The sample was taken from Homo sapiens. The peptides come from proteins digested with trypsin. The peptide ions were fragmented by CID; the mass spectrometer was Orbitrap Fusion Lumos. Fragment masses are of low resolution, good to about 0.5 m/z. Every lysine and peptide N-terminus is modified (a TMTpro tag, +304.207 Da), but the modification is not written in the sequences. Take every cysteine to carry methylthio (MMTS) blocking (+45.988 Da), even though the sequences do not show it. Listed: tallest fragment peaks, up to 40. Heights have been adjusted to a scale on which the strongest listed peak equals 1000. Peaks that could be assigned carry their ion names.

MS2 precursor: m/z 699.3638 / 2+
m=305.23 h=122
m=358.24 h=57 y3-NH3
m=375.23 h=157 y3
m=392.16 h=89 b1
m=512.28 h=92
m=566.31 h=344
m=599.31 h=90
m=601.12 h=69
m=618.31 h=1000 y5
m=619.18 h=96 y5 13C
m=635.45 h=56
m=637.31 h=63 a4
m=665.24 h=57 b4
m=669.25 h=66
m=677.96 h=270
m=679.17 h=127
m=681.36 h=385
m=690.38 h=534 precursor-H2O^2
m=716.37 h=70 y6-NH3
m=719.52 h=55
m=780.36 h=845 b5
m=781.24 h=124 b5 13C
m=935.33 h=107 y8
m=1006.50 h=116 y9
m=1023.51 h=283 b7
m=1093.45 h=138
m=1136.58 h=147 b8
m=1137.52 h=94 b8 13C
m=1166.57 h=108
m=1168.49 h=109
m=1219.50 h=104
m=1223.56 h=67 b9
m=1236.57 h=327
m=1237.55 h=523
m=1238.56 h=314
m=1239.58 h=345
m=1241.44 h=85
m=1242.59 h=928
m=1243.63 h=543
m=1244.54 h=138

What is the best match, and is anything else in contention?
{"SATTDNEISR": 0.99}